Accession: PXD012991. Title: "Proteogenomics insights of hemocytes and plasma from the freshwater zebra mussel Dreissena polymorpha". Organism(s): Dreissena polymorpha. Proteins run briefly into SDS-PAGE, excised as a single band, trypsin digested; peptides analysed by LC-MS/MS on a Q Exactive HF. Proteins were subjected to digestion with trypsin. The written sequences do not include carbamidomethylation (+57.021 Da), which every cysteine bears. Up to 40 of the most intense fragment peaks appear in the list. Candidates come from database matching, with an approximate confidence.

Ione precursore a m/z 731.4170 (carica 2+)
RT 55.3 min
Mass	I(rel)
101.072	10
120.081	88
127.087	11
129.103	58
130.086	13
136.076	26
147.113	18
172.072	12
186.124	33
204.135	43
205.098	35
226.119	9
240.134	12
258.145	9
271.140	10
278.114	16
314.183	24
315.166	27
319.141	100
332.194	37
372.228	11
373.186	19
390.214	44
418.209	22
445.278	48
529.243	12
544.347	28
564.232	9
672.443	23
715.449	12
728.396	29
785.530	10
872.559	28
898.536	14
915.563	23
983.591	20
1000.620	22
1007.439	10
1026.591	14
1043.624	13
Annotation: 147.113 -> y1, 258.145 -> b2, 129.103 -> y1-18, 130.086 -> y1-17, 240.134 -> b2-18
Rank 1: KELLITEIEVM[Oxidation]K
Reliability: low, 60%
Close rivals: none